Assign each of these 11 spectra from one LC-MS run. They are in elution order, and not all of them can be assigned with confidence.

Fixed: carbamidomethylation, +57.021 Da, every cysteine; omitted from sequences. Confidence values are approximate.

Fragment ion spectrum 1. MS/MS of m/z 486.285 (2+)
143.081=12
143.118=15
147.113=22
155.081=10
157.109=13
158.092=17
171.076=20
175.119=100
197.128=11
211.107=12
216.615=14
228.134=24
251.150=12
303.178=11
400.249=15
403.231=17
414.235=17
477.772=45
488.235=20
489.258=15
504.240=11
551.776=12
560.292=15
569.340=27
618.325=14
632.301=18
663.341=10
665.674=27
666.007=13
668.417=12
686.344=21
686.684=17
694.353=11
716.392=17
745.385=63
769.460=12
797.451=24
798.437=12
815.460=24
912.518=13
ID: RVLAEVER
Estimated confidence: high
Peak labels:
y1-H2O	157.109
y1-NH3	158.092
y1	175.119
y3	403.231
parent-NH3^2	477.772
b5	569.340
b6	668.417
y6	716.392
a7	769.460
b7	797.451
y7-NH3	798.437
y7	815.460

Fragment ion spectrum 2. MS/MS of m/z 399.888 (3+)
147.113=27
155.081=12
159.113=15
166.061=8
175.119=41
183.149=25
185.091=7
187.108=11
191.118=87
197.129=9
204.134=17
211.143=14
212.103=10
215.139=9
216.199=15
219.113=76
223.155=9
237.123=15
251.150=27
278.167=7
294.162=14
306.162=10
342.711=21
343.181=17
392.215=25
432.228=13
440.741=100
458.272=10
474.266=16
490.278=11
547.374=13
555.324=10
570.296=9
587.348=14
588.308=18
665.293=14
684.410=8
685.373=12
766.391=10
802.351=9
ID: AFVPGGPSPGRR
Estimated confidence: fairly high
Peak labels:
PG internal	155.081
y1	175.119
PS internal	185.091
a2	191.118
VP internal	197.129
PGG internal	212.103
b2	219.113
y9^3	294.162
y8^2	392.215
y9-NH3^2	432.228
y9^2	440.741
y10^2	490.278
y8-NH3	766.391

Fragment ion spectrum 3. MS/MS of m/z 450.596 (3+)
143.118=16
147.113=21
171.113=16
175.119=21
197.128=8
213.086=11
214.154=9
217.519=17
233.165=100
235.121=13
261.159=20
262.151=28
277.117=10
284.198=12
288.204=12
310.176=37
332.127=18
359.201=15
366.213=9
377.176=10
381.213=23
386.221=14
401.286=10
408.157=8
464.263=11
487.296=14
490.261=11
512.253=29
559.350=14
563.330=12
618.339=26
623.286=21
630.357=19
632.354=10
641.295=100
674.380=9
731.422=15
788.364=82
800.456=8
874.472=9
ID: KLPHELCALIR
Estimated confidence: fairly high
Peak labels:
y1	175.119
y2	288.204
y3	401.286
y5	632.354
y7	874.472
Further peaks fit a co-eluting peptide: LFEMAYK (2+, m/z 451.23): y1 147.113, b2 261.159, y2 310.176, y3 381.213, y4 512.253, y5 641.295, y6 788.364

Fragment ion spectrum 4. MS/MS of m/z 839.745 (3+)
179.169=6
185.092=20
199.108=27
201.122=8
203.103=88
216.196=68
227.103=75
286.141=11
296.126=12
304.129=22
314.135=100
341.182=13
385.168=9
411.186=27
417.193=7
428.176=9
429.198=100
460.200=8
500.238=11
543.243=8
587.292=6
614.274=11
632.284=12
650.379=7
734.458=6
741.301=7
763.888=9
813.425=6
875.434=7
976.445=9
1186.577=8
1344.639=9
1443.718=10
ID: VSDSATASEKPISAVTVTDASAPESP
Estimated confidence: fairly high
Peak labels:
y2-H2O	185.092
PE-CO internal	199.108
IS internal	201.122
y2	203.103
PE internal	227.103
y3-H2O	314.135
SAPE internal	385.168
y4-H2O	411.186
TVTD internal	417.193
y4	429.198
b5	460.200
y5	500.238
b6-H2O	543.243
b7-H2O	614.274
b7	632.284
b16-H2O^2	763.888
b17-H2O^2	813.425
b10	976.445
b12	1186.577
b14	1344.639
b15	1443.718

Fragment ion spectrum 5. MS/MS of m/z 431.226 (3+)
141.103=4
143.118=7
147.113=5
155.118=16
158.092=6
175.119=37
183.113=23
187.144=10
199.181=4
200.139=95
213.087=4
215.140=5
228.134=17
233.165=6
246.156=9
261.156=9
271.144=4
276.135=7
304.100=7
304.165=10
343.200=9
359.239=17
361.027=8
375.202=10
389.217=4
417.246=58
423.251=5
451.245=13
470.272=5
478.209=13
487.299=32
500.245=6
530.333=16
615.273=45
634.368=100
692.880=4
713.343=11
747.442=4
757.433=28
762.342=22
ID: DRVEDFILER
Estimated confidence: high
Peak labels:
y1-NH3	158.092
y1	175.119
y2	304.165
y3	417.246
b4	500.245
y4	530.333
b5	615.273
b6	762.342
Further peaks fit a co-eluting peptide: NLFQLAR (2+, m/z 431.25): b2 228.134, y2 246.156, y3 359.239, b3 375.202, y4 487.299, y5 634.368

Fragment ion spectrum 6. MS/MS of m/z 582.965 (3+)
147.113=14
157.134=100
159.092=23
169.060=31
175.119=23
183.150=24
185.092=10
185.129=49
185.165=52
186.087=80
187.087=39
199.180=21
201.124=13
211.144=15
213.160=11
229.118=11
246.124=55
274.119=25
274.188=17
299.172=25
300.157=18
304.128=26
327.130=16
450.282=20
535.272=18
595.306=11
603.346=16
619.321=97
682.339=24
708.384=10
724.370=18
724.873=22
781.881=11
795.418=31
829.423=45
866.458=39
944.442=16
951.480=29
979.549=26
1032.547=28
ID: ALDPAFRIEDPYSPR
Estimated confidence: fairly high
Peak labels:
a2	157.134
y1	175.119
b2	185.129
b3	300.157
y5	619.321
y12^2	724.370
y12^2 13C	724.873
y13^2	781.881
y14-H2O^2	829.423

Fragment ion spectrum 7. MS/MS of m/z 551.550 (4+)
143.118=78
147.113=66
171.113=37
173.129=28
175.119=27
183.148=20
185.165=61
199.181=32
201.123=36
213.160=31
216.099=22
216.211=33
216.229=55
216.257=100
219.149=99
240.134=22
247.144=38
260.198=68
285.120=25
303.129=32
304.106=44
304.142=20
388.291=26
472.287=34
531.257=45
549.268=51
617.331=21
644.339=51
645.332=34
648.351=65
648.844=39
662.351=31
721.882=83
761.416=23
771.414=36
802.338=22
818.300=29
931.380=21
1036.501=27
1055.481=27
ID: VFTNSLVFGTSDRVYEKLK
Estimated confidence: fairly high
Peak labels:
y1	147.113
SL-CO internal	173.129
LV-CO internal	185.165
SL internal	201.123
LV internal	213.160
TN internal	216.099
a2	219.149
b2	247.144
y2	260.198
TNS-H2O internal	285.120
TNS internal	303.129
y3	388.291
b5-H2O	531.257
b5	549.268
b6-H2O	644.339
b6-NH3	645.332
y11^2	648.351
b6	662.351
y12^2	721.882
b7	761.416
y13^2	771.414

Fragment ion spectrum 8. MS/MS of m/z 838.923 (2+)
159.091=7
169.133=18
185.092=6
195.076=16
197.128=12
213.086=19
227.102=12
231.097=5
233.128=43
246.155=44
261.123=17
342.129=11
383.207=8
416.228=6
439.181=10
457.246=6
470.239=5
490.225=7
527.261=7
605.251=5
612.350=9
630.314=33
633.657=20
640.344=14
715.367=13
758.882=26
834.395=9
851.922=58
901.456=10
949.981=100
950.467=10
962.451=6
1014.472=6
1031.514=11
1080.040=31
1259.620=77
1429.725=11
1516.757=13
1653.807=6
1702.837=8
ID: ETFQNIFLDVSHAR
Estimated confidence: low
Peak labels:
b2-H2O	213.086
b2	231.097
y2	246.155
y4	470.239
y12-NH3^2	715.367
y12-NH3	1429.725

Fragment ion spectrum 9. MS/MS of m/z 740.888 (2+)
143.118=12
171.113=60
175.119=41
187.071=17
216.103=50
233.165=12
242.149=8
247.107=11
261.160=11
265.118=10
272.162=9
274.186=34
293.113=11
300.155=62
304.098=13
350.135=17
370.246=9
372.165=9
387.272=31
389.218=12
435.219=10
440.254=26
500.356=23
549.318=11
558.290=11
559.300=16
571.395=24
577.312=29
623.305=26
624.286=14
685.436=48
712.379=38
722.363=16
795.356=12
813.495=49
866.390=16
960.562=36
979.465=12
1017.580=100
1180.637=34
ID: FLQLLAGDPYSEK
Estimated confidence: fairly high
Peak labels:
a2	233.165
b2	261.160
b3	389.218
y5	623.305
y7	795.356
y8	866.390
y9	979.465
Further peaks fit a co-eluting peptide: LGEYGFQNALIVR (2+, m/z 740.40): b2 171.113, y1 175.119, y2 274.186, b3 300.155, y3 387.272, y4 500.356, y5 571.395, y6 685.436, y7 813.495, y8 960.562, y9 1017.580

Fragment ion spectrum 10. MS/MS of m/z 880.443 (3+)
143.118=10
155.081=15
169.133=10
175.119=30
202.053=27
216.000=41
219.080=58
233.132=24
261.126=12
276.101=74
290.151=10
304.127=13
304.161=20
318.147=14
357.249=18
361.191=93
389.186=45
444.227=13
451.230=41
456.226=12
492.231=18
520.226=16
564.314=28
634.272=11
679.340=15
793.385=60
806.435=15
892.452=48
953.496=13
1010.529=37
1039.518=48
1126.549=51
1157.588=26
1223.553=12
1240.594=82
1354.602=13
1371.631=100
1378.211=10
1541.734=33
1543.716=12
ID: SKPFAFGNSSTTGSLFGFSFNTPLK
Estimated confidence: low
Peak labels:
y3	357.249
y7	806.435
y8	953.496
y9	1010.529
y10	1157.588

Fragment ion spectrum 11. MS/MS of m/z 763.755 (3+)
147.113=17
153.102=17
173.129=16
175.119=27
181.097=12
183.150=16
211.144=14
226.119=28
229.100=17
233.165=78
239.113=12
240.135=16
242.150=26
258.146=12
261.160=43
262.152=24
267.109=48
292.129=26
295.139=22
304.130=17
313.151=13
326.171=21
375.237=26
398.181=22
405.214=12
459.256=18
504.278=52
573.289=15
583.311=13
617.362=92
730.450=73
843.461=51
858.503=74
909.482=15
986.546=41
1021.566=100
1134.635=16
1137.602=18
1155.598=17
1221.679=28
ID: LFEKPLDPQSIYQLIEISR
Estimated confidence: high
Peak labels:
y1	175.119
PL-CO internal	183.150
PL internal	211.144
PQ internal	226.119
a2	233.165
EK-H2O internal	240.135
QL internal	242.150
EK internal	258.146
b2	261.160
y2	262.152
YQ internal	292.129
PQS-H2O internal	295.139
PQS internal	313.151
PLD internal	326.171
y3	375.237
FEK internal	405.214
y4	504.278
y5	617.362
y6	730.450
b7	843.461
y7	858.503
y8	1021.566
b10-H2O	1137.602
b10	1155.598
y10	1221.679

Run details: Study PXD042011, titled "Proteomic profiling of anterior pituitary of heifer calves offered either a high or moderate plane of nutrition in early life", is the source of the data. The biological source of the sample is Bos taurus. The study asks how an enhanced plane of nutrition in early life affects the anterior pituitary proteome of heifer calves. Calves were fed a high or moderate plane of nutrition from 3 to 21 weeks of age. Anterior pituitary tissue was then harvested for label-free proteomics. The digesting enzyme was trypsin. MS2 spectra: HCD, acquired on Q Exactive HF.